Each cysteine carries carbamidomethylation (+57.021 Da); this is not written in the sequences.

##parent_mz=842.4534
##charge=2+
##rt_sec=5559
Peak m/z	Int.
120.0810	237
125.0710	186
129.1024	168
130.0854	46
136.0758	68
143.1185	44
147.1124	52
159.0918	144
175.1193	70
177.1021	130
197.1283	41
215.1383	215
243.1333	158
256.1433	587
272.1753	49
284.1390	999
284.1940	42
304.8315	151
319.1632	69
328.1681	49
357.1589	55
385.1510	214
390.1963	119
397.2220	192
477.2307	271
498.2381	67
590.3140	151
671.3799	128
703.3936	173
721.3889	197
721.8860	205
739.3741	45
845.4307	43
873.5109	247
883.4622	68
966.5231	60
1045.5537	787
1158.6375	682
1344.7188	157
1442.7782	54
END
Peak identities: 147.1124 -> y1; 319.1632 -> y3; 390.1963 -> y4; 477.2307 -> y5; 590.3140 -> y6; 703.3936 -> y7; 873.5109 -> y9; 1045.5537 -> y11; 1158.6375 -> y12; 1344.7188 -> y13; 721.3889 -> y14++; 243.1333 -> b2; 129.1024 -> y1-H2O; 130.0854 -> y1-NH3; 215.1383 -> a2; 256.1433 -> int(PW-CO); 284.1390 -> int(PW); 397.2220 -> int(PWL); 159.0918 -> W immonium; 721.8860 -> y14++ M+1
Possible peptides:
- LEPWLGDGLLLSAGDK (very strong, 99%)
Elemental formula: C77H122N18O24 | Theoretical neutral mass: 1682.8879 Da | Explained intensity: 76% | Protein: Cytochrome P450 4F2 (CYP4F2, P78329) | Residues: 128-143 | Species: Homo sapiens | Stretches of unproven order: L1-E2, G6-D7, G8-L9, G14-D15

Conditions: Species: Homo sapiens. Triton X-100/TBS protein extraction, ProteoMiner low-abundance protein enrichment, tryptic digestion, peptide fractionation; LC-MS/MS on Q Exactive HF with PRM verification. Recorded for this sample: material: liver tissue; method: LC-MS/MS, Q Exactive HF. The data were collected using HCD fragmentation.